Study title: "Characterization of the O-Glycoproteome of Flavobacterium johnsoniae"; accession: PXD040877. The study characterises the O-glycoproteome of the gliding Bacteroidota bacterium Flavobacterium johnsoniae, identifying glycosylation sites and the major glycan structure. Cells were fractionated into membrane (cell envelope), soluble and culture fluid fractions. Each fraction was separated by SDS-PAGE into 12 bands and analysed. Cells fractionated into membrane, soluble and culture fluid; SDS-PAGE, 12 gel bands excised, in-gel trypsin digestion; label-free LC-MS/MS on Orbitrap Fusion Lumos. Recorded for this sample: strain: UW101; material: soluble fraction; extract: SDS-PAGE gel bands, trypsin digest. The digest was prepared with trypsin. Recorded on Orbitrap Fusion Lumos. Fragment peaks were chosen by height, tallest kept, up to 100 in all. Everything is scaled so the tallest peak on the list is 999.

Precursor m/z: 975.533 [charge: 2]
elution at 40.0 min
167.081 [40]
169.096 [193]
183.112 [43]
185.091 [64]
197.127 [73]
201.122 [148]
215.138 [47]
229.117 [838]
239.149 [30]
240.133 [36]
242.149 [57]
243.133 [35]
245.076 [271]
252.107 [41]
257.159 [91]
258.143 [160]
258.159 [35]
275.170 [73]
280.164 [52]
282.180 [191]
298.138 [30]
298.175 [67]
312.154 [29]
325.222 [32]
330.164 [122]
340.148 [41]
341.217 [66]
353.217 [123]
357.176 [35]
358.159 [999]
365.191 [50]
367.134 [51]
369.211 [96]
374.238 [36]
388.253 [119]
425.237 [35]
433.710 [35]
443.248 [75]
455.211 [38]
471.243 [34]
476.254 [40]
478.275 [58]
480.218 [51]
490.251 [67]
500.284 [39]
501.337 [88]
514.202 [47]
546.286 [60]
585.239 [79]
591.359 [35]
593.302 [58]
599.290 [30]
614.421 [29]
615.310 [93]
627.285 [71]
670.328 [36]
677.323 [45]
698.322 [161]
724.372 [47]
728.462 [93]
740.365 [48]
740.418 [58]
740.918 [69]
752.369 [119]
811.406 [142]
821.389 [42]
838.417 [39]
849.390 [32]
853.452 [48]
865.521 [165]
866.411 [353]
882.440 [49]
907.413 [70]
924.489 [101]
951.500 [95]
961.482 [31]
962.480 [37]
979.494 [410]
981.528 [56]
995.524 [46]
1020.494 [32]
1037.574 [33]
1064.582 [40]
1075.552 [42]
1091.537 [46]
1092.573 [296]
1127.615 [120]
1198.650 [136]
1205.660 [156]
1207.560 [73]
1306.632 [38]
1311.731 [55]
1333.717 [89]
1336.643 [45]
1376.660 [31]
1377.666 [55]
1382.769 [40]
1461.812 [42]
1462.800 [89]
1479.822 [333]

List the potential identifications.
IDEIPALAFDHNIILQK
Posterior probability: 0.99

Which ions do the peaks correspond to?
a2 (201.122); b2 (229.117); y2-H2O (257.159); y2-NH3 (258.143); y2 (275.170); internal-IPA (282.180); a3 (330.164); b3-H2O (340.148); internal-NII (341.217); internal-PALA (353.217); b3 (358.159); internal-HNI (365.191); internal-DHN (367.134); y3 (388.253); a4 (443.248); internal-DEIP (455.211); b4 (471.243); internal-HNII (478.275); internal-DHNI (480.218); internal-PALAF (500.284); y4 (501.337); internal-FDHN (514.202); y5 (614.421); internal-PALAFD (615.310); y6 (728.462); y13²⁺ (740.418); y13²⁺ 13C (740.918); y7 (865.521); y9 (1127.615); y10 (1198.650); y11 (1311.731); b12 (1336.643); y12 (1382.769); y13-H2O (1461.812); y13-NH3 (1462.800); y13 (1479.822)

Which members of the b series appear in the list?
b2, b3, b4 and b12.

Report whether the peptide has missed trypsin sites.
No site was missed.

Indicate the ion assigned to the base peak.
At m/z 358.159 the ion is b3, which denotes the first 3 residues (IDE), charge 1+.

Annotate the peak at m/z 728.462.
For m/z 728.462, the assignment is y6: the last 6 residues (NIILQK), charge 1+.